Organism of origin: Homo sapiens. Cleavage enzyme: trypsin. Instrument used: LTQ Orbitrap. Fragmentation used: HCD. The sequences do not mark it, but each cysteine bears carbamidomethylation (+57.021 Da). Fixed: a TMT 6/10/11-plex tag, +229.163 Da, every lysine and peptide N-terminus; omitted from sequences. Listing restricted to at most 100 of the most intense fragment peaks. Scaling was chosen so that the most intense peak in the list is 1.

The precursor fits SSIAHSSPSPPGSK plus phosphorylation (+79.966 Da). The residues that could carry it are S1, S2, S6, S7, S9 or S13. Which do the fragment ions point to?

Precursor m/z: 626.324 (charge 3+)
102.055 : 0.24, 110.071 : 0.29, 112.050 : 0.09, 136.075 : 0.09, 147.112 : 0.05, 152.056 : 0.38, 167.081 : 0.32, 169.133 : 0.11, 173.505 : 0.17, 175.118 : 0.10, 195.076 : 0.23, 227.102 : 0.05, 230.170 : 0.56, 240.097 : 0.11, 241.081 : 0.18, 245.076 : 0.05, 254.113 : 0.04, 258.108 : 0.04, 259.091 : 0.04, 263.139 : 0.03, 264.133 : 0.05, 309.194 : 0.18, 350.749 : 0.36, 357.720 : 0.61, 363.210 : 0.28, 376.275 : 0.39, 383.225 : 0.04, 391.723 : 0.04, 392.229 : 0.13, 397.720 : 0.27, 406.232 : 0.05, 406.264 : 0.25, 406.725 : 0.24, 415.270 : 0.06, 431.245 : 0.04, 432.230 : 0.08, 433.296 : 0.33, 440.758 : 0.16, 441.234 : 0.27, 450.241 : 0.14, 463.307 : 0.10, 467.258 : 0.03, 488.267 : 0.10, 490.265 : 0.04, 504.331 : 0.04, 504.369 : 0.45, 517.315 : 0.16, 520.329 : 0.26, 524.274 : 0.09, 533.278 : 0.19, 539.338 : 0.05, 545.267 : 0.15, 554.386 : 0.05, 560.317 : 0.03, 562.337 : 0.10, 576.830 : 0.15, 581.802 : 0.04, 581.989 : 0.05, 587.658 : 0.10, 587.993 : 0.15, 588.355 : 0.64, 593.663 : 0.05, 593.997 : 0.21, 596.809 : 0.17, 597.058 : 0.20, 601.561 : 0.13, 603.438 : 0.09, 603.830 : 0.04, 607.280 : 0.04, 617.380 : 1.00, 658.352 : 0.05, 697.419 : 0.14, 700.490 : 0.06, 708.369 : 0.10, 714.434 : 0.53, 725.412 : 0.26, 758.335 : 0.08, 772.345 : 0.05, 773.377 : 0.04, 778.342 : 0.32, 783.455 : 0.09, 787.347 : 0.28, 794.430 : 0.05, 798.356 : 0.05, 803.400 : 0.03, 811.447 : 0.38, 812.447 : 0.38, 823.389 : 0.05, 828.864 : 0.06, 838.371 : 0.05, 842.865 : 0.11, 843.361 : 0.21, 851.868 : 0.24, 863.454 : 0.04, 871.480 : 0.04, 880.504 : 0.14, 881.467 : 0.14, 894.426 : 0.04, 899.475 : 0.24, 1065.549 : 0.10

A modification at S9 accounts for b7²⁺ at 450.241 and b7 at 899.475, whereas one at S7 does not. The evidence from b6²⁺ at 406.725, b6 at 812.447 and b7 at 899.475 fits S9 and not S6. Modification at S9 explains y5²⁺ at 357.720, y4 at 617.380 and y5 at 714.434; modification at S13 does not. site: S9 | peptide: SSIAHSSPS[+79.9663]PPGSK.

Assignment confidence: near certain
Labelled peaks: imm. H at 110.071, cleaved tag at 230.170, y4²⁺ at 309.194, y5²⁺ at 357.720, b5²⁺ at 363.210, y1 at 376.275, y6-H3PO4²⁺ at 392.229, b6-H2O²⁺ at 397.720, b6²⁺ at 406.725, y7-H3PO4²⁺ at 440.758, b7-H2O²⁺ at 441.234, b7²⁺ at 450.241, y2 at 463.307, b3 at 517.315, y3 at 520.329, b9-H3PO4²⁺ at 533.278, b10-H3PO4²⁺ at 581.802, b4 at 588.355, parent-H3PO4³⁺ at 593.663, y4 at 617.380, a5 at 697.419, y5 at 714.434, b5 at 725.412, y6-H3PO4 at 783.455, b6-H2O at 794.430, b6 at 812.447, a7 at 871.480, y7-H3PO4 at 880.504, b7-H2O at 881.467, b7 at 899.475, b9-H3PO4 at 1065.549